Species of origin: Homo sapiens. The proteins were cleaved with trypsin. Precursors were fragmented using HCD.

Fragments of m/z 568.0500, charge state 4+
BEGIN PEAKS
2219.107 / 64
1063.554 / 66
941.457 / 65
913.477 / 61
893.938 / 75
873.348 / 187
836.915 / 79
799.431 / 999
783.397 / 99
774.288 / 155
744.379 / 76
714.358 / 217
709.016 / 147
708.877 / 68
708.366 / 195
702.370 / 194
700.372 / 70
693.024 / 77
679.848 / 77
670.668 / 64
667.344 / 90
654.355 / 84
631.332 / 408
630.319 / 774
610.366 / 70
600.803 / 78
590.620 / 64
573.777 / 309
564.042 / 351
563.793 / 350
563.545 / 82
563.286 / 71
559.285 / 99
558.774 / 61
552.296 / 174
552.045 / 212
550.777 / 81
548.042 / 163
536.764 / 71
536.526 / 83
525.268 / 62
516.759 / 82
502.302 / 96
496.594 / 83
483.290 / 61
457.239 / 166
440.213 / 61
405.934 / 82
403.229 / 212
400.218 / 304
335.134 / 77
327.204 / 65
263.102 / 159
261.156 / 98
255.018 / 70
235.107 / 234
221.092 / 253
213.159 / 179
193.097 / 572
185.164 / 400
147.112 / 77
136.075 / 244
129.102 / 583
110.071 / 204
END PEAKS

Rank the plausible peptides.
KPSGLNGEASKSQEM(ox)VHLVNK
How sure: highly likely

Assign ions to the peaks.
147.112 -> y1, 261.156 -> y2, 610.366 -> y5, 600.803 -> y10^2+, 708.366 -> y12^2+, 836.915 -> y15^2+, 893.938 -> y16^2+, 714.358 -> y20^3+, 483.290 -> b5, 654.355 -> b7, 783.397 -> b8, 941.457 -> b10, 129.102 -> y1-18, 913.477 -> a10, 552.045 -> prec-64^4+, 563.545 -> prec-18^4+, 563.793 -> prec-17^4+, 110.071 -> imm. H, 552.296 -> prec-64^4+ isotope, 564.042 -> prec-17^4+ isotope

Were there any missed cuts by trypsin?
No cut occurred after K11, so the count is 1.

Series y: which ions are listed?
y1, y2, y5, y10, y12, y15, y16 and y20.